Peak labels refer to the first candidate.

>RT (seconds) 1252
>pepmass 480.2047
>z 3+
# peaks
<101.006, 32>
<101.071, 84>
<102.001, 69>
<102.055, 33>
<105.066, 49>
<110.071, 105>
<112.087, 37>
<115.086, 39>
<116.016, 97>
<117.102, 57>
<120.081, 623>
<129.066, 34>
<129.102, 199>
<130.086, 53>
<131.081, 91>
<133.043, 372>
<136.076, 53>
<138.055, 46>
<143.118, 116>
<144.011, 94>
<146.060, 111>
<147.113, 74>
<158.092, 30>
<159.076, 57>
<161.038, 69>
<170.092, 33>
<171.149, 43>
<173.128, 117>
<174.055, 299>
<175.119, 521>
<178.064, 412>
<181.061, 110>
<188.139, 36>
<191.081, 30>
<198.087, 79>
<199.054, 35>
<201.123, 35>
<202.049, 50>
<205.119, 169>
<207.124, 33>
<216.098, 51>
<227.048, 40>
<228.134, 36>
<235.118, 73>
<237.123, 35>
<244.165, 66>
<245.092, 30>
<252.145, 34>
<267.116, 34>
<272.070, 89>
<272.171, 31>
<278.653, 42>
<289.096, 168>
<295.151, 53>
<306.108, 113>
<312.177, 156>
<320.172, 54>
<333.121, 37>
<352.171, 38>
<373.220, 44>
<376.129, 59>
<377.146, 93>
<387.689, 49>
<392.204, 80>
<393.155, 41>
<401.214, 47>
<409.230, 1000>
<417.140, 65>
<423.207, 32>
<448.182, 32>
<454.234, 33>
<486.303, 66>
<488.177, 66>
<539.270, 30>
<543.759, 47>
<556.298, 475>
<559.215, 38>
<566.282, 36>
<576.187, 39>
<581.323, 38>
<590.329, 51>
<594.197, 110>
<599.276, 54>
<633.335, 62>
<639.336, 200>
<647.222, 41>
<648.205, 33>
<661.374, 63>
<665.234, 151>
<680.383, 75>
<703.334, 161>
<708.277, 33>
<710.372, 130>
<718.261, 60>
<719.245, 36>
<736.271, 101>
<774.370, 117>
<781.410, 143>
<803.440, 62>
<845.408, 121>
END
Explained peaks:
175.12  y1
312.18  y2
409.23  y3
205.12  y3^2
556.30  y4
278.65  y4^2
703.33  y5
352.17  y5^2
774.37  y6
387.69  y6^2
845.41  y7
423.21  y7^2
289.10  b2
376.13  b3
594.20  b4
665.23  b5
736.27  b6
158.09  y1-NH3
295.15  y2-NH3
392.20  y3-NH3
539.27  y4-NH3
639.34  y5-CH4SO
320.17  y5-CH4SO^2
710.37  y6-CH4SO
781.41  y7-CH4SO
272.07  b2-NH3
576.19  b4-H2O
647.22  b5-H2O
648.21  b5-NH3
718.26  b6-H2O
719.25  b6-NH3
133.04  a1
708.28  a6
198.09  int(QS-H2O)
207.12  int(PH-CO)
216.10  int(QS)
235.12  int(PH)
306.11  int(SW[Dioxidation])
377.15  int(SW[Dioxidation]A)
448.18  int(SW[Dioxidation]AA)
101.07  imm(Q)
110.07  imm(H)
112.09  imm(R-NH3)
120.08  imm(F)
Best hit: C[Carbamidomethyl]QSW[Dioxidation]AAM[Oxidation]FPHR (highly likely)
Chemical formula: C61H87N19O18S2
Precursor error: +0.3 ppm
Matched intensity: 62%
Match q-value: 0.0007
Precursor neutral mass: 1437.592 Da
Residues the ladder does not order: C1-Q2

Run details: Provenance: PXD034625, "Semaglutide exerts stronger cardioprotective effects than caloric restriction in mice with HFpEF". Taxon: Mus musculus. The protease here was trypsin. Ion dissociation was performed by HCD.